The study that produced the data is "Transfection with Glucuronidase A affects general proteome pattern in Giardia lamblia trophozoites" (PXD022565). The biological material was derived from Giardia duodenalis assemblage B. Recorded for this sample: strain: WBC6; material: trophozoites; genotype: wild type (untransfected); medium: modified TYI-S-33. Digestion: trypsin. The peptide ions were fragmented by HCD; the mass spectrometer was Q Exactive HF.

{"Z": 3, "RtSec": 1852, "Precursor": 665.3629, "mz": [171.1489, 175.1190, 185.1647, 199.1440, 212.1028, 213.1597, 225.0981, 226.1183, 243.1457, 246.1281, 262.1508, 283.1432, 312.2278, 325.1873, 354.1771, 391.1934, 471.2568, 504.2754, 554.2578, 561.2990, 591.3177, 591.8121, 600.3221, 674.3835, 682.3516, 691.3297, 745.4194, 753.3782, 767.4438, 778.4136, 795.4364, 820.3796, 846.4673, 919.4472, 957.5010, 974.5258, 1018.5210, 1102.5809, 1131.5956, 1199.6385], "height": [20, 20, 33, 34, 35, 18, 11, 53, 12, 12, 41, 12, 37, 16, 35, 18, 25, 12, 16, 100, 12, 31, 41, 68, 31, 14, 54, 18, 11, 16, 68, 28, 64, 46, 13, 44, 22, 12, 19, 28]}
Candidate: LKNDPNIPQQTALGIESR
P(correct): 0.99
PTMs: none
Formula: C85H144N26O29
Monoisotopic mass: 1993.0593 Da
Mass error: +3.8 ppm
Matched intensity: 72%
Bonds covered: 13 of 17
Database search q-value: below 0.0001
Precursor neutral mass: 1993.067 Da
Fragment ions: {"175.1190": "y1", "212.1028": "internal PN", "226.1183": "internal PQ", "243.1457": "internal KN", "262.1508": "y2", "325.1873": "internal PNI", "354.1771": "internal PQQ", "391.1934": "y3", "471.2568": "b4", "504.2754": "y4", "561.2990": "y5", "591.3177": "y11-H2O²⁺", "591.8121": "y11-NH3²⁺", "600.3221": "y11²⁺", "674.3835": "y6", "682.3516": "b6", "745.4194": "y7", "767.4438": "a7", "778.4136": "b7-NH3", "795.4364": "b7", "846.4673": "y8", "957.5010": "y9-NH3", "974.5258": "y9", "1102.5809": "y10", "1199.6385": "y11"}
Probably mixed in: VVLVVETAQESR (2+, m/z 665.37): b2 199.1440, b3 312.2278, y7 820.3796, y8 919.4472, y9 1018.5210, y10 1131.5956